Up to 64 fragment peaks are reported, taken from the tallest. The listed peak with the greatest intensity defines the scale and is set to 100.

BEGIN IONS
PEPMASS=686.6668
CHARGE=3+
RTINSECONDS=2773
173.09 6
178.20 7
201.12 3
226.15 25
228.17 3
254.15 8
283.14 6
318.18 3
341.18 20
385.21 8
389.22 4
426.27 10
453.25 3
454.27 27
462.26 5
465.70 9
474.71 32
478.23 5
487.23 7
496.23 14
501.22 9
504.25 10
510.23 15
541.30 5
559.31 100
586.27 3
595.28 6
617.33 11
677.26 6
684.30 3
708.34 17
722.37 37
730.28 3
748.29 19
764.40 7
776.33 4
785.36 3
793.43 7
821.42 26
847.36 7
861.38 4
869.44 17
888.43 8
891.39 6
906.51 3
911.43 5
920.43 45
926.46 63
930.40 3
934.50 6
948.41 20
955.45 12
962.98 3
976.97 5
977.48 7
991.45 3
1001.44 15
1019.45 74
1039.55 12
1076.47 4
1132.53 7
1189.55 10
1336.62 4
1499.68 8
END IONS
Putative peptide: ATVKM(+15.99)GGDDGALGFYPKDIS (near certain, 99%)
Mods: oxidation on M5; Monoisotopic mass: 2056.9776 Da; Error: +0.5 ppm; Bond coverage: 11 of 19; Source protein: Plastocyanin, chloroplastic (PETE, Q9SXW9); Organism: Physcomitrium patens; Residues the ladder does not order: A1-T2, V3-D9, K17-D18
Peak annotations: 173.09 -> b2 | 201.12 -> y2-H2O | 226.15 -> int(PK) | 228.17 -> int(VK) | 254.15 -> b3-H2O | 318.18 -> int(LGF) | 341.18 -> int(PKD) | 389.22 -> int(YPK) | 454.27 -> int(PKDI) | 462.26 -> y4 | 465.70 -> b10-H2O++ | 474.71 -> b10++ | 501.22 -> b11-H2O++ | 504.25 -> int(YPKD) | 510.23 -> b11++ | 541.30 -> y5-H2O | 559.31 -> y5 | 586.27 -> b13-H2O++ | 595.28 -> b13++ | 722.37 -> y6 | 869.44 -> y7 | 891.39 -> b9 | 911.43 -> b18-H2O++ | 920.43 -> b18++ | 926.46 -> y8 | 930.40 -> b10-H2O | 948.41 -> b10 | 955.45 -> b11-CH4SO | 976.97 -> b19++ | 977.48 -> b19++ isotope | 991.45 -> a11 | 1001.44 -> b11-H2O | 1019.45 -> b11 | 1039.55 -> y9 | 1132.53 -> b12 | 1189.55 -> b13 | 1336.62 -> b14 | 1499.68 -> b15

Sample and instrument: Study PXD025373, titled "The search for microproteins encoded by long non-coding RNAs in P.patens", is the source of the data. Material from Physcomitrium patens was analysed. Peptidomic mass spectrometry of the moss Physcomitrella patens was used to validate translation of small open reading frames predicted in long non-coding RNAs. The sample: material: gametophore; extract: endogenous peptides. Peptides analyzed as is, no protease digest. Fragment spectra were generated by HCD and measured on Q Exactive HF.